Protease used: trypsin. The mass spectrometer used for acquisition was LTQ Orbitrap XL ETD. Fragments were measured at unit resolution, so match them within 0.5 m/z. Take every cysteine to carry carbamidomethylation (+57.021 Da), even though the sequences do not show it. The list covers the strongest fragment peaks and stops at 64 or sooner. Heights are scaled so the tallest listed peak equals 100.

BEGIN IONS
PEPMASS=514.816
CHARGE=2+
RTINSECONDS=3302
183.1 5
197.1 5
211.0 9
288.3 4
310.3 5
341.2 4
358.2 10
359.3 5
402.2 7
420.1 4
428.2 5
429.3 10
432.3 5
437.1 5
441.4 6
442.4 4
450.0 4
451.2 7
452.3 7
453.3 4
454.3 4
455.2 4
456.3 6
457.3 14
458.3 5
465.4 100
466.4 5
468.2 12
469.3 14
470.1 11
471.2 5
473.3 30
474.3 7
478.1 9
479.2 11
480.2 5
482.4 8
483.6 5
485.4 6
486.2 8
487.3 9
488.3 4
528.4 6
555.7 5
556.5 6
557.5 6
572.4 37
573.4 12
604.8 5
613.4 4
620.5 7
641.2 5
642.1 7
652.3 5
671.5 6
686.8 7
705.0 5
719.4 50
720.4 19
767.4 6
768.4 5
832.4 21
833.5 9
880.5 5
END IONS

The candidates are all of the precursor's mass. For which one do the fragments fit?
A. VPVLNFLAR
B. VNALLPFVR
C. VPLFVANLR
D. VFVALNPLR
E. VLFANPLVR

Candidate C: VPLFVANLR. Matched b and y ions: 6 for A, 1 for B, 11 for C, 2 for D and 2 for E.

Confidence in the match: 99%
Identified fragments:
465.4: y8(2+)
719.4: y6
572.4: y5
473.3: y4
832.4: y7
720.4: y6+i
457.3: b4
573.4: y5+i
429.3: a4
833.5: y7+i
474.3: y4+i
402.2: y3
556.5: b5
528.4: a5
456.3: y4-NH3
310.3: b3
197.1: b2
458.3: b4+i
288.3: y2